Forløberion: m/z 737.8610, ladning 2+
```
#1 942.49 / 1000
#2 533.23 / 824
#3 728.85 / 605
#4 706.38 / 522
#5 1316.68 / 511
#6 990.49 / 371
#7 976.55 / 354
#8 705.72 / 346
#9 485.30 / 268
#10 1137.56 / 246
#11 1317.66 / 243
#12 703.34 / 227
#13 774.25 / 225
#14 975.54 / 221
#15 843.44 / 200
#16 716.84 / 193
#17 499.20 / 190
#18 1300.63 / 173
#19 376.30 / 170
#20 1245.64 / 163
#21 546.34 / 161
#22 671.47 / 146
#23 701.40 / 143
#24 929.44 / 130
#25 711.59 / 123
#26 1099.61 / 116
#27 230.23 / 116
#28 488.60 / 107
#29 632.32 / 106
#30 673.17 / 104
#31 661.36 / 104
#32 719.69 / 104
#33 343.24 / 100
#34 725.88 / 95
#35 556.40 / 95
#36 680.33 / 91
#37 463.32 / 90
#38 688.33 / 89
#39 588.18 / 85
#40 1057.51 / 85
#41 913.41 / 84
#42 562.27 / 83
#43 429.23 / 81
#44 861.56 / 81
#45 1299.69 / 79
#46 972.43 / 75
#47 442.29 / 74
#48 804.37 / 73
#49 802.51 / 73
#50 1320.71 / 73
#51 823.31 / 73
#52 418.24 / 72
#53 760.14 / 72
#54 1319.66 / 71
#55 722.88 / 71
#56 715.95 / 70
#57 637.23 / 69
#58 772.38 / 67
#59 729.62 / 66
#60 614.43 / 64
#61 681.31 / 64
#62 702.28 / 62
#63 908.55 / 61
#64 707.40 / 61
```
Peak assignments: 418.24 is b2, 485.30 is y3, 533.23 is b3, 632.32 is b4, 701.40 is y5, 702.28 is y5 iso1, 703.34 is b5, 728.85 is precursor-H2O++, 772.38 is y6, 843.44 is y7, 861.56 is b7, 942.49 is y8, 972.43 is b8-H2O, 990.49 is b8, 1057.51 is y9, 1137.56 is b9, 1300.63 is b10
Putative IDs:
* (+229.16)-GMDVAASEFYR (99%)
Elemental formula: C62[13C]4H100N15[15N]O20S | Monoisotopic mass: 1473.7125 Da | Error: -3.4 ppm | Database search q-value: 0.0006 | Observed mass: 1473.707 Da | Termini: one end was not made by the enzyme

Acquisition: Organism: Rattus norvegicus. Rats were fed a choline-deficient L-amino acid-defined (CDAA) diet with cholesterol to induce NASH or a choline-supplemented (CSAA) control diet, and liver and plasma were profiled by TMT proteomics at 12 weeks to find fibrosis-predictive plasma biomarkers. Healthy and diseased animals were distributed equally across TMT plexes, and the results were integrated with liver RNA-Seq and histology. Conditions of this sample: strain: Han Wistar (RjHan:WI); time: 12 weeks on diet; diet: CDAA and CSAA animals mixed in one TMT plex. The proteins were cleaved with trypsin. Instrument and fragmentation method: Orbitrap Fusion Lumos, CID. Fragment m/z values are accurate only to about 0.5.